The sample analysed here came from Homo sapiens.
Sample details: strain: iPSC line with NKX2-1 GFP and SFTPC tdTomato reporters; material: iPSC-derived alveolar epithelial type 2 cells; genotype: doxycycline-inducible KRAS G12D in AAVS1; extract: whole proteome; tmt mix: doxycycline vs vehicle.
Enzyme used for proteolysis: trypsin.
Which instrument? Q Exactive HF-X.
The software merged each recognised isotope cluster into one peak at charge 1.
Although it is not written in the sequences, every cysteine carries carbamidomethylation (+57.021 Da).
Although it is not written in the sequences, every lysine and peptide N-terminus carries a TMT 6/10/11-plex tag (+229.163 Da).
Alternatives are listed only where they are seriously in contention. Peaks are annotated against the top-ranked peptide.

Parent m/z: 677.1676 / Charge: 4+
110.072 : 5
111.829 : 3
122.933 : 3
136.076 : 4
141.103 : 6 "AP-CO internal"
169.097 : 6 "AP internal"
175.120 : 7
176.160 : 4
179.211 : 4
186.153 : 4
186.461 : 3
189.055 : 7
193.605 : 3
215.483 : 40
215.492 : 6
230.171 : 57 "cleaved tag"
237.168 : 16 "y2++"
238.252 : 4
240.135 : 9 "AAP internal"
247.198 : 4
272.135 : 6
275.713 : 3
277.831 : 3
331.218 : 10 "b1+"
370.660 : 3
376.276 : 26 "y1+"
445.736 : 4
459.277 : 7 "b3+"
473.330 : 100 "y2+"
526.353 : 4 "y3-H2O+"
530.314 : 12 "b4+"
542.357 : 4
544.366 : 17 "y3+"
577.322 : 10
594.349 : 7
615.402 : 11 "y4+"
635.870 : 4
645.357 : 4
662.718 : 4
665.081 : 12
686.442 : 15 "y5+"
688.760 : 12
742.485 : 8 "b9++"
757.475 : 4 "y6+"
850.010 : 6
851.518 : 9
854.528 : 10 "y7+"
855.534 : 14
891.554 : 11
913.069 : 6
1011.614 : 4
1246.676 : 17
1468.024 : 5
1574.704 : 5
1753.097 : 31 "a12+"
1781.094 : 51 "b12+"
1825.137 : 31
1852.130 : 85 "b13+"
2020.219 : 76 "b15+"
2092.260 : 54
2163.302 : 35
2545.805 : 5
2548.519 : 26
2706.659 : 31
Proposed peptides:
#1 TGAAPAKAKPAEAPAAAAPK	very strong
Mass error: +0.1 ppm
Cleavages seen: 12 of 19
Protein: Dihydrolipoyllysine-residue succinyltransferase component of 2-oxoglutarate dehydrogenase complex, mitochondrial (DLST, P36957)
Residues: 146-165
Species: Homo sapiens
Observed mass: 2704.641 Da
Order not fixed by the main ion series: G2-A3, P5-K9, P10-E12